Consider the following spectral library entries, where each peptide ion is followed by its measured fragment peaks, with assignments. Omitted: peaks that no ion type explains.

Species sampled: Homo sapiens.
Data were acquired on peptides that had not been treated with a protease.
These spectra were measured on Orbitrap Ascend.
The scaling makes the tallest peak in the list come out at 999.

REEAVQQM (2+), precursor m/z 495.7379
150.06 125 y1+
257.13 47 int. QQ
260.11 272 y2-H2O+
261.09 304 y2-NH3+
278.12 81 y2+
357.18 35 b6++
388.17 59 y3-H2O+
389.15 57 y3-NH3+
415.19 77 b3+
421.21 38 b7++
458.24 34 a4+
486.23 493 b4+
557.30 273 a5+
585.30 999 b5+
685.36 163 a6+
713.36 844 b6+
813.42 102 a7+
824.39 70 b7-NH3+
841.42 353 b7+
Reliability: 0.99

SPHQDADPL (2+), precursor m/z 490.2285
110.07 84 immonium H
132.10 81 y1+
185.09 53 b2+
229.15 999 y2+
266.13 92 int. HQ
304.14 58 b3-H2O+
322.15 60 b3+
376.15 45 b7++
381.15 36 int. HQD
430.16 41 int. QDAD
452.19 46 int. HQDA
636.28 57 b6+
733.29 156 b7-H2O+
751.30 588 b7+
848.36 124 b8+
Reliability: 0.98

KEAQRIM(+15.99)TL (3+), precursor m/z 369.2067
132.10 270 y1+
240.13 272 b2-H2O+
298.66 404 b5-NH3++
307.18 269 b5++
428.72 151 b7-NH3++
485.25 196 int. EAQR
709.40 481 b6-NH3+
726.42 999 b6+
873.46 555 b7+
Reliability: 0.99

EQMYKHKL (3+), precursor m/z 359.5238
110.07 999 immonium H
132.10 86 y1+
136.08 780 immonium Y
240.10 188 b2-H2O+
254.67 81 y4-NH3++
260.20 187 y2+
397.26 322 y3+
525.35 83 y4+
688.41 257 y5+
930.49 370 y7-NH3+
Reliability: 0.99